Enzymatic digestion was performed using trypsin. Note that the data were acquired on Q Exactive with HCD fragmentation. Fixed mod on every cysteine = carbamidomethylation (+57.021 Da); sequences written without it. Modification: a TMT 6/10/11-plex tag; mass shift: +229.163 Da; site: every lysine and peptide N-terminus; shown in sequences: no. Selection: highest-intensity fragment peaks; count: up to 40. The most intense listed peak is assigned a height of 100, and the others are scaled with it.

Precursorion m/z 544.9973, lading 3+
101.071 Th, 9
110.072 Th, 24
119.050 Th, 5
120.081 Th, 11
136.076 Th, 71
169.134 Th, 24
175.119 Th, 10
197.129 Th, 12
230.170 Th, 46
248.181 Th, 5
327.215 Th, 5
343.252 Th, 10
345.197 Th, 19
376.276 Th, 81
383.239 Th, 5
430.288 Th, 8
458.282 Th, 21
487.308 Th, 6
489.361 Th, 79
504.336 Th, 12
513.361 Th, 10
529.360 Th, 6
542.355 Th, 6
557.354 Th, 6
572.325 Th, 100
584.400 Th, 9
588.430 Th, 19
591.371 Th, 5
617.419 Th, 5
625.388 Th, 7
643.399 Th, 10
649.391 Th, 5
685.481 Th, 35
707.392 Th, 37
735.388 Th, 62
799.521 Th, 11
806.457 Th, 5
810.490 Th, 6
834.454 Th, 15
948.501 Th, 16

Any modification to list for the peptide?
No modifications to list.

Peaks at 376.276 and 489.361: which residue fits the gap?
Gap of 113.085 observed, consistent with residue mass 113.084 for leucine or isoleucine (L/I).

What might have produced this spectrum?
- DINYVNPVIK | 99%

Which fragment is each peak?
136.076: immonium Y | 169.134: internal PV-CO | 197.129: internal PV | 230.170: intact tag | 345.197: b1 | 376.276: y1 | 430.288: a2 | 458.282: b2 | 489.361: y2 | 572.325: b3 | 588.430: y3 | 685.481: y4 | 707.392: a4 | 735.388: b4 | 799.521: y5 | 806.457: a5 | 834.454: b5 | 948.501: b6

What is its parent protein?
Complement C5 (C5, P01031), residues 1263 to 1272.

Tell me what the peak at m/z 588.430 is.
That peak, m/z 588.430, is y3: the last 3 residues (VIK), charge 1+.

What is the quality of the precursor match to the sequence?
Calc. m/z 544.9957, error +3.0 ppm.